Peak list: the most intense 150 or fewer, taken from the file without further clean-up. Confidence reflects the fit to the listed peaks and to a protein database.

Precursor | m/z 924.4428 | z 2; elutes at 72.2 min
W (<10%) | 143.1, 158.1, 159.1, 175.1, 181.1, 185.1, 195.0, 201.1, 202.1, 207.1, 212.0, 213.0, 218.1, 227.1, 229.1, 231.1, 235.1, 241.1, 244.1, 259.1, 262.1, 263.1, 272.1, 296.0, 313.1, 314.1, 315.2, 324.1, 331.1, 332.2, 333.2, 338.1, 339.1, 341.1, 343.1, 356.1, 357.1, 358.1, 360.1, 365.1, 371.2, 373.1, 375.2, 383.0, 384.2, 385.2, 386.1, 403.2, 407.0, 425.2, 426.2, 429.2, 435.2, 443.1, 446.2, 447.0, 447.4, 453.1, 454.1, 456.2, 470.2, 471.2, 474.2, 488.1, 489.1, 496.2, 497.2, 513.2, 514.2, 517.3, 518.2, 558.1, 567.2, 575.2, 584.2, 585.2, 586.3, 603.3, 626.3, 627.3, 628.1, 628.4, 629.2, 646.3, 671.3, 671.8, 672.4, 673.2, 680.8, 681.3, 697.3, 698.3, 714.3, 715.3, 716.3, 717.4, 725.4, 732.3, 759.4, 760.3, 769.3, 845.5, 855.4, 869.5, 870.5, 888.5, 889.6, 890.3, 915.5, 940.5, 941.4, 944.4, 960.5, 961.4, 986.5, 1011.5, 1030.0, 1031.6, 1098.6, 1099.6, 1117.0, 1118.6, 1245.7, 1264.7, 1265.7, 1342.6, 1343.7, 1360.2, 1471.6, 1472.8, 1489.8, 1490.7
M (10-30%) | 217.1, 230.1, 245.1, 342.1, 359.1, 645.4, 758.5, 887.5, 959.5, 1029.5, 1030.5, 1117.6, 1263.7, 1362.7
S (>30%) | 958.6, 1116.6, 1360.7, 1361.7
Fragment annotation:
ion	m/z
y(1)+	175.1
y(2)+	262.1
y(3)+	375.2
y(4)+	446.2
y(5)+	517.3
y(6)+	645.4
y(7)+	758.5
y(8)+	887.5
y(9)+	958.6
y(10)+	1029.5
y(11)+	1116.6
y(12)+	1263.7
y(13)+	1360.7
y(14)+	1489.8
b(2)+	230.1
b(3)+	359.1
b(4)+	488.1
b(5)+	585.2
y(2)-H2O+	244.1
y(2)-NH3+	245.1
y(11)-H2O+	1098.6
y(12)-H2O+	1245.7
y(13)-H2O+	1342.6
y(13)-NH3+	1343.7
b(2)-H2O+	212.0
b(2)-NH3+	213.0
b(3)-H2O+	341.1
b(3)-NH3+	342.1
b(4)-NH3+	471.2
a(2)+	202.1
a(3)+	331.1
b(3)+ isotope	360.1
b(4)+ isotope	489.1
y(5)+ isotope	518.2
b(5)+ isotope	586.3
y(6)+ isotope	646.3
y(7)+ isotope	759.4
y(8)+ isotope	888.5
y(9)+ isotope	959.5
y(12)+ isotope	1264.7
y(13)+ isotope	1361.7
y(14)+ isotope	1490.7
Best match: DNEEPFSAAEIQAALSR (prob. 99%)
Modified residues: none
Chemical formula: C78H122N22O30
Monoisotopic mass: 1846.8697 Da
Precursor mass error: +0.7 ppm
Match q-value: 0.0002
Stretches of unproven order: D1-N2

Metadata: Digestion of the proteins employed trypsin. Dissociation method: HCD. Fragments were measured at unit resolution, so match them within 0.5 m/z.